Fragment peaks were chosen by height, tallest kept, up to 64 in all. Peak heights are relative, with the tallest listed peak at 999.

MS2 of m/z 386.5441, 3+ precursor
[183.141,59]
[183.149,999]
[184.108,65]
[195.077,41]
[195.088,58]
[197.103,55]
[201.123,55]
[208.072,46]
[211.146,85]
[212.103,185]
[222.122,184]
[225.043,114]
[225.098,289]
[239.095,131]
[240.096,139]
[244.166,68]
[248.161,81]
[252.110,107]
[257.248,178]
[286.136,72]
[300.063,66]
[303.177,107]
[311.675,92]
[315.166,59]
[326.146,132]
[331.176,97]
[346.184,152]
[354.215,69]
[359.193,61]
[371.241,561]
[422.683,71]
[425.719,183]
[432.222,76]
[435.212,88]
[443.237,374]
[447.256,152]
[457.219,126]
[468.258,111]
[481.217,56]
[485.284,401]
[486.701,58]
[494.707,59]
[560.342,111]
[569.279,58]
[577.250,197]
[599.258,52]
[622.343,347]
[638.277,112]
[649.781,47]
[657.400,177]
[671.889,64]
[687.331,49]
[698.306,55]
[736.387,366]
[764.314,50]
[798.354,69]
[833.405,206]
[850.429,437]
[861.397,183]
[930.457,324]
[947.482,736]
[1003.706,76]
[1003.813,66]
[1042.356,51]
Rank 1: PLPNNHNPVR, 0.99
Modifications: none
Elemental formula: C50H80N18O14
Monoisotopic mass: 1156.6101 Da
Intensity explained: 56%
Bonds covered: 6 of 9
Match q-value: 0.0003
Protein match: Probable serine/threonine-protein kinase RTK1 (RTK1, Q12100)
Location: 120-129
Measured neutral mass: 1156.610 Da
Interpreted peaks:
y3	371.241
y4	485.284
y5	622.343
y5^2+	311.675
y6	736.387
y7	850.429
y7^2+	425.719
y8	947.482
b2	211.146
y3-NH3	354.215
y4-NH3	468.258
y7-NH3	833.405
y8-NH3	930.457
a2	183.149
int PN-CO	184.108
int PN	212.103
int NH	252.110
int PNN	326.146
int PNNHN	577.250

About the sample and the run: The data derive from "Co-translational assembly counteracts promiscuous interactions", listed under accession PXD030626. Source organism: Saccharomyces cerevisiae. The sample: material: affinity pull-down eluate. Proteins were subjected to digestion with trypsin. These spectra were measured on Orbitrap Fusion Lumos. Peaks come from MaxQuant's processed lists, in which most multiply charged fragments are given as 1+.